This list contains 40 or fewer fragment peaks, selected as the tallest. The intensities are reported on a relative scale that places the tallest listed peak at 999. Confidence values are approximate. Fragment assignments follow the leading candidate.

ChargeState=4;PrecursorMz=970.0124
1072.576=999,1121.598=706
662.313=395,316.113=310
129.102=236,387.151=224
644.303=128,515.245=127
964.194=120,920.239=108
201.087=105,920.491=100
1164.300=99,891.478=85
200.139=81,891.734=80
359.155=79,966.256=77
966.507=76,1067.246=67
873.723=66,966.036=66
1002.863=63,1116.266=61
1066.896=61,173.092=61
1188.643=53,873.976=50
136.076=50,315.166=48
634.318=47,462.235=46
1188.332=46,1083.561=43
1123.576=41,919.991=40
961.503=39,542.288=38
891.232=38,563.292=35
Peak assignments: 1083.561: y9, 542.288: y9++, 964.194: y24+++, 1072.576: y27+++ +PLD, 1121.598: y28+++ +F, 1164.300: y29+++ +K, 891.232: y30++++ +A, 919.991: y31++++ +D, 201.087: b2 +AE, 316.113: b3 +D, 387.151: b4 +A, 515.245: b5 +K, 662.313: b6 +F, 644.303: b6-H2O, 173.092: a2, 359.155: a4, 634.318: a6, 200.139: int. AK, 315.166: int. DAK, 462.235: int. DAKF, 891.478: y30++++ M+1, 891.734: y30++++ M+2, 920.239: y31++++ M+1, 920.491: y31++++ M+2
Possible sequences: {"AEDAKFPLDFQVILAGSQRFREKFPPVFFSSFR": "tentative"}

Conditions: Organism of origin: Homo sapiens. For digestion, trypsin was used. The experiment used HCD for fragmentation.